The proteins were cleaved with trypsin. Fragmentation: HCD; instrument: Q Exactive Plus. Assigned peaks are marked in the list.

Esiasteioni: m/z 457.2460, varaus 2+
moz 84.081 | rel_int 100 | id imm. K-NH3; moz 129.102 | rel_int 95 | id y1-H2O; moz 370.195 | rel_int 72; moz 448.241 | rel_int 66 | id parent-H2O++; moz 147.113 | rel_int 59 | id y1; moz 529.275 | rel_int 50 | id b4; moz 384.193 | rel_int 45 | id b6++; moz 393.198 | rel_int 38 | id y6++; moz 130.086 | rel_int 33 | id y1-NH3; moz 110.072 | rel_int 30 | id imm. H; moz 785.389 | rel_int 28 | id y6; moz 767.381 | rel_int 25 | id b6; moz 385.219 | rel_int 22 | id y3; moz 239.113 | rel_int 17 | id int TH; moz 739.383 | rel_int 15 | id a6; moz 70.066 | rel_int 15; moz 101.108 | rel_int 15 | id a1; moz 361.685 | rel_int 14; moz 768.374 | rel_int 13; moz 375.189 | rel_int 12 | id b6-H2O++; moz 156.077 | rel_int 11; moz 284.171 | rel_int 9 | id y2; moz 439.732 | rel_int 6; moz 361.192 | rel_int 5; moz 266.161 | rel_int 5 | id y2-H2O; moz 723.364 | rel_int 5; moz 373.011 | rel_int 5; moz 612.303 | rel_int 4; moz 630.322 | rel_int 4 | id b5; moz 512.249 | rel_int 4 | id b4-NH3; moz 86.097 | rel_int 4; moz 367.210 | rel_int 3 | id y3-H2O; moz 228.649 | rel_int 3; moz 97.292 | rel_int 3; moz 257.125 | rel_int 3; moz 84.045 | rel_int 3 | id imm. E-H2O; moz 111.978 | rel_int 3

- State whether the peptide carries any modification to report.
  No modification to report.

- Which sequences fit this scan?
  KREDTHK (very strong, 99%)

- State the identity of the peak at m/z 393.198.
  What appears at m/z 393.198 is y6++, namely the last 6 residues (REDTHK), charge 2+.

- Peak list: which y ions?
  y1, y2, y3 and y6.

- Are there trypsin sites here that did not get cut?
  Total missed: 2 (after K1 and R2).

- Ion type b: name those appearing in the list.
  b4, b5 and b6.